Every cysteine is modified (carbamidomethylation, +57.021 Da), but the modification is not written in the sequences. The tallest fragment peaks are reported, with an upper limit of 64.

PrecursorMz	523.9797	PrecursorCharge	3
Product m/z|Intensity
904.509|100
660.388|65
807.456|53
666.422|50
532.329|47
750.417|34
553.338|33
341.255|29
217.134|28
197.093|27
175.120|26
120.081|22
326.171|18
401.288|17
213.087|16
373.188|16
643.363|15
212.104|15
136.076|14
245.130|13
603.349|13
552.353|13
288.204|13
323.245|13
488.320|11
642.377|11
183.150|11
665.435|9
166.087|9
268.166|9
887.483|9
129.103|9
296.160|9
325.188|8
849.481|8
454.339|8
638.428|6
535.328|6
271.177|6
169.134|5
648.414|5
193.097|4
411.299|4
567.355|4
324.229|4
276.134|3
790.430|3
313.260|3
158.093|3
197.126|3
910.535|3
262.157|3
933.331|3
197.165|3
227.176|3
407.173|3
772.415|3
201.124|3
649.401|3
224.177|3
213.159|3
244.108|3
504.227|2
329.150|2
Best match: KLVPN(deam)IPFQMLLR
Confidence in the match: 85%
Alternative assignments: KLVPNIPFQMLLR isolated at M+1 - 5%
Either deamidation, or the instrument picked a heavier isotope.
PTMs: deamidation on N5; Molecular formula: C74H124N18O17S; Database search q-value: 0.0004; Measured neutral mass: 1568.917 Da
Peak identities for the leading candidate: immonium F (120.081), y1-NH3 (158.093), y1 (175.120), internal-PN(deam) (213.087), internal-LV (213.159), internal-PF-CO (217.134), b2-H2O (224.177), internal-LL (227.176), internal-PF (245.130), b5-H2O(2+) (268.166), y2-NH3 (271.177), internal-FQ (276.134), y2 (288.204), a3 (313.260), b3-H2O (323.245), b3-NH3 (324.229), internal-PN(deam)I (326.171), b3 (341.255), internal-PFQ (373.188), y3 (401.288), internal-FQM (407.173), internal-PFQM (504.227), y4 (532.329), b5-H2O (535.328), b5 (553.338), a6 (638.428), y5-NH3 (643.363), b6-H2O (648.414), y5 (660.388), b6 (666.422), y6-NH3 (790.430), y6 (807.456), y7-NH3 (887.483), y7 (904.509), b8 (910.535)

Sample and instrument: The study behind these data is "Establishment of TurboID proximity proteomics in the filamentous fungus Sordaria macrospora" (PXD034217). Sample organism: Sordaria macrospora. Recorded for this sample: material: mycelium; medium: Sordaria Westergaard's medium with 50 nM biotin and 40 mg/L arginine; time: 4 days growth; treatment: biotin boost 10 µM, 30 min; extract: biotin affinity purification (Strep-Tactin). The protein sample was treated with trypsin for digestion. Instrument used: Q Exactive HF. Multiply charged fragments may be listed at their singly charged m/z, since the data were charge-deconvoluted.